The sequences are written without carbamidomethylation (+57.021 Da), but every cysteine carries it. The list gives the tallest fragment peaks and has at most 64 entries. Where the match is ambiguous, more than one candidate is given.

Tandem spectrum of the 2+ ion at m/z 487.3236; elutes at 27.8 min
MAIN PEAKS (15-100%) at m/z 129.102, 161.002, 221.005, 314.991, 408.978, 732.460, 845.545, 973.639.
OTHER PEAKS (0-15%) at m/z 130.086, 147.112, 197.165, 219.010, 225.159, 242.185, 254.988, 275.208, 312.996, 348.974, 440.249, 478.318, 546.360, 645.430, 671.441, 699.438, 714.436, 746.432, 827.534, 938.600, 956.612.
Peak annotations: y_1 +K (147.112) | y_2 +K (275.208) | y_5 +GTL (546.360) | y_6 +V (645.430) | y_7 +S (732.460) | y_8 +L (845.545) | b_2 +KL (242.185) | b_7 (699.438) | b_8 +K (827.534) | y_1-H2O (129.102) | y_1-NH3 (130.086) | b_2-NH3 (225.159) | a_7 (671.441) | parent-H2O 2+ (478.318) | parent (973.639)
Assignment: KLSVGTLKK
Confidence in the match: fairly high, 85%
Other contenders: KLSEKLKK (very low, 10%)
Different peptides fit this precursor.
Modified residues: none
Elemental formula: C44H84N12O12
Monoisotopic mass: 972.6332 Da
Matched intensity: 43%
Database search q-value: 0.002
Protein: Pseudouridylate synthase RPUSD4, mitochondrial (RPUSD4, Q96CM3)
Position in protein: 299-307

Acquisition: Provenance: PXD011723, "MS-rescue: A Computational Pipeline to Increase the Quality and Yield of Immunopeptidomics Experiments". The specimen is from Homo sapiens. Conditions of this sample: strain: Jurkat; material: cells; health: T-cell acute lymphoblastic leukemia; treatment: lysis with sodium deoxycholate; dose: 0.25% (w/v); extract: HLA class I immunoprecipitation (W6/32); fraction: pooled odd fractions. Protease digestion: not performed. Data were collected on Orbitrap Fusion Lumos.